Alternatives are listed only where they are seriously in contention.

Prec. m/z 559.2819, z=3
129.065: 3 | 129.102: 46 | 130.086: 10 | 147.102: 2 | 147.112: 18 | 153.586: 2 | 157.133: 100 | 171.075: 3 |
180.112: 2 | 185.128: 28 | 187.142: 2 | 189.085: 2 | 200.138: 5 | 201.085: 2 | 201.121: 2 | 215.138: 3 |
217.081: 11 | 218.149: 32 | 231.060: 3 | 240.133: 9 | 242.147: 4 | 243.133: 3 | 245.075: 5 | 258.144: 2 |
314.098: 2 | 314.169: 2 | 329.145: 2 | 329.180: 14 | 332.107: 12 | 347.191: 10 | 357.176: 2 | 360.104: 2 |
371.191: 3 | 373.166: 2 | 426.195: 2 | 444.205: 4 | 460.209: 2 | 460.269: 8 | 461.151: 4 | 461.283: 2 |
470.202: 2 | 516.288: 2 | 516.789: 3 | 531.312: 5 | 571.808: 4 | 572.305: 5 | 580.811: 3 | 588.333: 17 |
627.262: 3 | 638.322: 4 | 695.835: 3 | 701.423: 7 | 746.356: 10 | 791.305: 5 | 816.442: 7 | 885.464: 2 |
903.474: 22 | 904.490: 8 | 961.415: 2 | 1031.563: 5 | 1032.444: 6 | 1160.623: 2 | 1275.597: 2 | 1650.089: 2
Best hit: ALTDDEKSDLGAIEAK (firm, 99%)
Molecular formula: C70H118N18O29; Mass error: -4.4 ppm; Explained intensity: 88%; Bond coverage: 13 of 15; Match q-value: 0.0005; From protein: Periplasmic heavy metal sensor (NITMOv2_3763, A0A0K2GH25); Residues: 109-124; Order taken from the database: A1-L2, D9-L10
Fragment annotation:
a2 157.133
y1-H2O 129.102
y2 218.149
b2 185.128
y9 903.474
y1 147.112
y6 588.333
y3-H2O 329.180
int(TDD) 332.107
int(TD) 217.081
y1-NH3 130.086
y14 2+ 746.356
y3 347.191
int(EK-H2O) 240.133
y4 460.269
y8 816.442
int(DE) 245.075
y5 531.312
y11-H2O 2+ isotope 572.305
y10 1031.563
y2-H2O 200.138
int(TDDE) 461.151
y11-H2O 2+ 571.808
y12 2+ 638.322
int(LGA) 242.147
int(IE) 243.133
y13 2+ 695.835
b6-H2O 627.262
int(DD) 231.060
int(LT) 215.138
y11 2+ 580.811
int(GAIE) 371.191
int(GA) 129.065
int(TDD-H2O) 314.098
int(DDE) 360.104
int(TD-CO) 189.085
int(EK) 258.144
y10 2+ 516.288
int(LT-CO) 187.142
int(AIE) 314.169
y9-H2O 885.464
int(DLGA) 357.176
int(EA) 201.085
y2-NH3 201.121

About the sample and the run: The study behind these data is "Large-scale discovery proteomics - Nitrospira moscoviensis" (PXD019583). Material from Nitrospira moscoviensis was analysed. Recorded for this sample: run type: fraction series; strain: M-1; genome: NZ_CP011801.1; material: cells; medium: NOB mineral salts medium with nitrite; setting: membrane bioreactor, steady state; extract: soluble protein fraction, high pH reversed-phase fractionated; fraction: high pH fraction 1. The protein sample was treated with trypsin for digestion. Instrument: Q Exactive.